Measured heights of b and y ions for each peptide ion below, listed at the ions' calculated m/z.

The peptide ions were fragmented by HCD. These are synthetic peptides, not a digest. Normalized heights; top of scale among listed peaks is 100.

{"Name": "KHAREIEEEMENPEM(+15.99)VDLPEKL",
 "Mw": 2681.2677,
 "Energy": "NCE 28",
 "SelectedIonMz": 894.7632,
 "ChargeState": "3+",
 "m_z": [132.102, 260.197, 266.161, 368.217, 389.239, 432.738, 486.292, 493.299, 497.259, 561.781, 593.805, 599.376, 627.301, 650.826, 691.822, 714.403, 735.426, 748.844, 797.370, 813.472, 861.891, 864.469, 935.409, 960.507, 984.943, 993.511, 1042.457, 1089.550, 1098.999, 1122.554, 1186.602, 1212.046, 1253.594, 1300.645, 1382.637, 1429.688, 1496.680],
 "rel_int": [4, 40, 5, 3, 8, 4, 100, 3, 14, 59, 50, 31, 35, 5, 48, 17, 6, 72, 5, 12, 13, 10, 12, 13, 6, 7, 24, 6, 25, 32, 38, 4, 6, 8, 9, 3, 7],
 "label": ["y1+", "y2+", "b2+", "b6++", "y3+", "b7++", "y4+", "b4+", "b8++", "b9++", "y10++", "y5+", "b10++", "y11++", "b11++", "y6+", "b6+", "b12++", "b13++", "y7+", "b14++", "b7+", "b15++", "y8+", "b16++", "b8+", "b17++", "y9+", "b18++", "b9+", "y10+", "b20++", "b10+", "y11+", "b11+", "y12+", "b12+"]}

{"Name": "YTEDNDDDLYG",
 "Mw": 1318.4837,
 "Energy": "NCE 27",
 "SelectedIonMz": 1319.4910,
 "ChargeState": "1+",
 "m_z": [239.103, 265.118, 394.161, 509.188, 623.231, 738.258, 811.310, 853.285, 968.312, 1055.380, 1081.396, 1244.459],
 "rel_int": [4, 13, 6, 23, 20, 36, 4, 35, 100, 3, 52, 15],
 "label": ["y2+", "b2+", "b3+", "b4+", "b5+", "b6+", "y7+", "b7+", "b8+", "y9+", "b9+", "b10+"]}

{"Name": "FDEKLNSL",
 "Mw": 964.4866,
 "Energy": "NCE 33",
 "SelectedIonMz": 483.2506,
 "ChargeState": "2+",
 "m_z": [132.102, 219.134, 263.103, 333.177, 374.187, 392.145, 446.261, 520.240, 574.356, 633.324, 703.398, 747.367, 818.425, 834.399],
 "rel_int": [91, 87, 97, 11, 3, 28, 9, 17, 45, 36, 79, 27, 100, 26],
 "label": ["y1+", "y2+", "b2+", "y3+", "b6++", "b3+", "y4+", "b4+", "y5+", "b5+", "y6+", "b6+", "y7+", "b7+"]}

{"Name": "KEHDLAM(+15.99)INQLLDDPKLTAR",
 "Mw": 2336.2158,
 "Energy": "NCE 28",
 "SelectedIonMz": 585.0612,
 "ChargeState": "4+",
 "m_z": [175.119, 255.619, 294.695, 312.161, 343.221, 347.204, 347.680, 395.204, 400.735, 421.197, 458.248, 460.288, 477.739, 510.231, 514.790, 534.761, 548.631, 571.332, 588.383, 598.790, 610.005, 623.315, 635.362, 655.332, 685.436, 692.383, 694.033, 694.352, 711.874, 748.925, 769.388, 800.462, 822.443, 826.901, 841.387, 857.961, 915.489, 954.471, 1028.573, 1068.514, 1141.658],
 "rel_int": [2, 1, 2, 3, 100, 4, 9, 2, 3, 28, 4, 13, 10, 5, 20, 11, 4, 27, 3, 13, 1, 6, 17, 8, 11, 28, 1, 9, 2, 12, 2, 2, 3, 12, 9, 1, 4, 3, 3, 2, 1],
 "label": ["y1+", "b4++", "y5++", "b5++", "y6++", "y3+", "b6++", "b3+", "y7++", "b7++", "y8++", "y4+", "b8++", "b4+", "y9++", "b9++", "y14+++", "y10++", "y5+", "b10++", "y16+++", "b5+", "y11++", "b11++", "y6+", "y12++", "y18+++", "b6+", "b12++", "y13++", "b13++", "y7+", "y14++", "b14++", "b7+", "y15++", "y8+", "b8+", "y9+", "b9+", "y10+"]}

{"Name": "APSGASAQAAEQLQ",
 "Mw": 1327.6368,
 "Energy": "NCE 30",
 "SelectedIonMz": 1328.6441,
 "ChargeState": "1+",
 "m_z": [147.076, 169.097, 256.129, 260.160, 313.151, 384.188, 388.219, 471.220, 517.262, 542.257, 588.299, 659.336, 670.315, 741.353, 787.394, 812.390, 858.432, 941.432, 945.464, 1069.491, 1073.522, 1182.575, 1257.607],
 "rel_int": [9, 5, 3, 10, 42, 26, 7, 42, 4, 35, 5, 6, 100, 89, 10, 54, 3, 54, 3, 46, 3, 30, 9],
 "label": ["y1+", "b2+", "b3+", "y2+", "b4+", "b5+", "y3+", "b6+", "y4+", "b7+", "y5+", "y6+", "b8+", "b9+", "y7+", "b10+", "y8+", "b11+", "y9+", "b12+", "y11+", "b13+", "y13+"]}

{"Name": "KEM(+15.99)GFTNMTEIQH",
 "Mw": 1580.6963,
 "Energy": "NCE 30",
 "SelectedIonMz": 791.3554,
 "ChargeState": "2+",
 "m_z": [156.077, 258.145, 284.135, 397.219, 405.180, 526.262, 528.728, 609.270, 627.310, 662.787, 710.318, 727.308, 758.350, 824.361, 872.393, 955.401, 973.441, 1056.449, 1120.509, 1177.531, 1185.491, 1298.576, 1324.566, 1426.634],
 "rel_int": [100, 3, 16, 13, 4, 5, 3, 4, 8, 1, 3, 1, 5, 5, 7, 7, 9, 4, 3, 3, 13, 9, 3, 7],
 "label": ["y1+", "b2+", "y2+", "y3+", "b3+", "y4+", "b9++", "b5+", "y5+", "y11++", "b6+", "y12++", "y6+", "b7+", "y7+", "b8+", "y8+", "b9+", "y9+", "y10+", "b10+", "b11+", "y11+", "b12+"]}

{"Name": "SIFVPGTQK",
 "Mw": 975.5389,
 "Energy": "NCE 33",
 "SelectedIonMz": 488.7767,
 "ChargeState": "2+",
 "m_z": [147.113, 201.123, 265.650, 275.171, 348.192, 376.219, 433.241, 530.293, 629.362, 776.430],
 "rel_int": [8, 24, 5, 4, 13, 6, 5, 100, 10, 18],
 "label": ["y1+", "b2+", "y5++", "y2+", "b3+", "y3+", "y4+", "y5+", "y6+", "y7+"]}

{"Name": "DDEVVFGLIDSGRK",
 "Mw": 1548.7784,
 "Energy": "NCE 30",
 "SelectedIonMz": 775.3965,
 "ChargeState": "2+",
 "m_z": [147.113, 231.061, 360.104, 360.235, 423.246, 447.267, 459.172, 496.780, 546.314, 558.241, 562.294, 595.848, 660.370, 675.378, 705.309, 717.883, 762.330, 788.462, 845.484, 875.415, 992.552, 1091.621, 1190.689],
 "rel_int": [3, 23, 100, 2, 2, 22, 74, 10, 12, 20, 18, 6, 6, 20, 2, 3, 4, 11, 59, 3, 78, 42, 5],
 "label": ["y1+", "b2+", "b3+", "y3+", "y8++", "y4+", "b4+", "y9++", "y10++", "b5+", "y5+", "y11++", "y12++", "y6+", "b6+", "y13++", "b7+", "y7+", "y8+", "b8+", "y9+", "y10+", "y11+"]}

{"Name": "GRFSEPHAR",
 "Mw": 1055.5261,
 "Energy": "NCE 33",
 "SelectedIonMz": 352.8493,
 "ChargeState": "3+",
 "m_z": [175.119, 192.111, 214.130, 240.638, 246.156, 361.198, 383.215, 448.230, 480.268, 577.273],
 "rel_int": [42, 32, 28, 30, 69, 12, 100, 46, 47, 65],
 "label": ["y1+", "y3++", "b2+", "y4++", "y2+", "b3+", "y3+", "b4+", "y4+", "b5+"]}

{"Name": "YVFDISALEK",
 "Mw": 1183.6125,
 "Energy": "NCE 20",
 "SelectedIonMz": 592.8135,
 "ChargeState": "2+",
 "m_z": [147.113, 263.139, 276.155, 410.207, 460.277, 461.748, 511.282, 525.234, 547.309, 638.318, 660.393, 775.420, 922.488, 1021.556],
 "rel_int": [1, 57, 1, 4, 2, 8, 1, 4, 9, 3, 6, 13, 100, 4],
 "label": ["y1+", "b2+", "y2+", "b3+", "y4+", "y8++", "y9++", "b4+", "y5+", "b5+", "y6+", "y7+", "y8+", "y9+"]}

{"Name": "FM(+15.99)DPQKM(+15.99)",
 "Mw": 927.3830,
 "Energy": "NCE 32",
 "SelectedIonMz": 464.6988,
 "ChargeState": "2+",
 "m_z": [166.053, 260.133, 294.148, 295.111, 391.165, 410.138, 422.207, 519.260, 634.286, 781.322],
 "rel_int": [36, 3, 49, 24, 3, 25, 6, 100, 43, 14],
 "label": ["y1+", "y4++", "y2+", "b2+", "y6++", "b3+", "y3+", "y4+", "y5+", "y6+"]}

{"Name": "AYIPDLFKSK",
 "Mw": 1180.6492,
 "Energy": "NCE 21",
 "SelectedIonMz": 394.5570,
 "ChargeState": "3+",
 "m_z": [234.145, 235.108, 311.700, 348.192, 417.740, 474.282, 509.308, 555.813, 622.392, 737.419, 834.472],
 "rel_int": [1, 20, 1, 2, 100, 66, 4, 5, 4, 8, 22],
 "label": ["y2+", "b2+", "y5++", "b3+", "y7++", "y8++", "y4+", "y9++", "y5+", "y6+", "y7+"]}